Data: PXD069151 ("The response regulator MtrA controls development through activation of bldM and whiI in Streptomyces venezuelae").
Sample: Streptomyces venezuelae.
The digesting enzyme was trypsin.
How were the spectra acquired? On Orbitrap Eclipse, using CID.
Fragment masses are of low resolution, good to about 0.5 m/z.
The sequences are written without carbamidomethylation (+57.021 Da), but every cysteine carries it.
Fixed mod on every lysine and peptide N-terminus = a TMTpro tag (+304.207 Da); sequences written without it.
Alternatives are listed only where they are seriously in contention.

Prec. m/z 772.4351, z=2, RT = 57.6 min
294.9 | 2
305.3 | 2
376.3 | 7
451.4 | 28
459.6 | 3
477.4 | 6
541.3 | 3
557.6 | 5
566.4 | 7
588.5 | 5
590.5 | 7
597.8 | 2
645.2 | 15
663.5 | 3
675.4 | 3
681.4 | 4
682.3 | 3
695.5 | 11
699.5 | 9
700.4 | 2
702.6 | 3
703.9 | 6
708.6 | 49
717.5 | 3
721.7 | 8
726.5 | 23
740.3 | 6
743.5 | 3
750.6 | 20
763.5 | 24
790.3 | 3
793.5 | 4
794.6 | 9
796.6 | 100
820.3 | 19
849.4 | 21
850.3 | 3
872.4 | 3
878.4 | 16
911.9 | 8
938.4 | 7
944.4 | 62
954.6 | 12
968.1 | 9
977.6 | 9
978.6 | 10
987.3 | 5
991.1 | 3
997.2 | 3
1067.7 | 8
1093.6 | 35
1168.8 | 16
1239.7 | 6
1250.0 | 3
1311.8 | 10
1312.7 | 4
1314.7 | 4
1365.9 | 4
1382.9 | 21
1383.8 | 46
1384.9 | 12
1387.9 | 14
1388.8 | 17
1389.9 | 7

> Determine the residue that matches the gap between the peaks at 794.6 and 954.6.
Gap of 160.0 observed, consistent with residue mass 160.0 for cysteine (C) with carbamidomethylation.

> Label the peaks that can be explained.
mz,ion
451.4,y1 +K
566.4,y2 +D
695.5,y3 +E
794.6,y4 +V
954.6,y5 +C
1067.7,y6 +L
1168.8,y7 +T
376.3,b1 +A
477.4,b2 +T
590.5,b3 +L
750.6,b4 +C
849.4,b5 +V
978.6,b6 +E
1093.6,b7 +D
763.5,precursor-H2O^2
850.3,b5 M+1

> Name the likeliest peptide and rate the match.
ATLCVEDK 0.99

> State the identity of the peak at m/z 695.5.
m/z 695.5 is assigned as y3, that is, the last 3 residues (EDK), charge 1+.

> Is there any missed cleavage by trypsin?
No missed cleavages.

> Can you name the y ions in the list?
y1, y2, y3, y4, y5, y6 and y7.

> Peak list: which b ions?
b1, b2, b3, b4, b5, b6 and b7.